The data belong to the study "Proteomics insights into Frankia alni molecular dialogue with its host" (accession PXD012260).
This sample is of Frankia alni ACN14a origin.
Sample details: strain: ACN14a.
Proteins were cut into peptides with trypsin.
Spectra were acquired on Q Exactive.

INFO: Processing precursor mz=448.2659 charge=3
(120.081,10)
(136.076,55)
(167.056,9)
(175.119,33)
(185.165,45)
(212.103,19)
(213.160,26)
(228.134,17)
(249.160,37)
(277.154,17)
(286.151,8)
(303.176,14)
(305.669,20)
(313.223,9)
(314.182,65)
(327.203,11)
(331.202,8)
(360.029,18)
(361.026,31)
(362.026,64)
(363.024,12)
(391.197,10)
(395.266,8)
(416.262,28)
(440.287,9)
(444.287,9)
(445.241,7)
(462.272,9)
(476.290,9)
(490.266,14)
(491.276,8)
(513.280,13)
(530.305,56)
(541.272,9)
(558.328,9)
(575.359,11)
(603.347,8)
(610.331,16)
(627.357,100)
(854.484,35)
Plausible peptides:
1) VLYLGGLPNLQR (prob. 0.99)
Mods: none; Matched intensity: 71%; Bond coverage: 8 of 11; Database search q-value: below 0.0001; From protein: Bacterioferritin (bfrA, Q70Z03); Measured neutral mass: 1341.776 Da
Matched peaks: 136.08: imm Y, 175.12: y1, 185.17: a2, 212.10: internal-PN, 213.16: b2, 228.13: internal-NL, 249.16: internal-LY-CO, 277.15: internal-LY, 286.15: y2-NH3, 303.18: y2, 305.67: y5-NH3++, 314.18: y5++, 391.20: internal-YLGG, 416.26: y3, 513.28: y4-NH3, 530.31: y4, 575.36: a6, 603.35: b6, 610.33: y5-NH3, 627.36: y5, 854.48: y8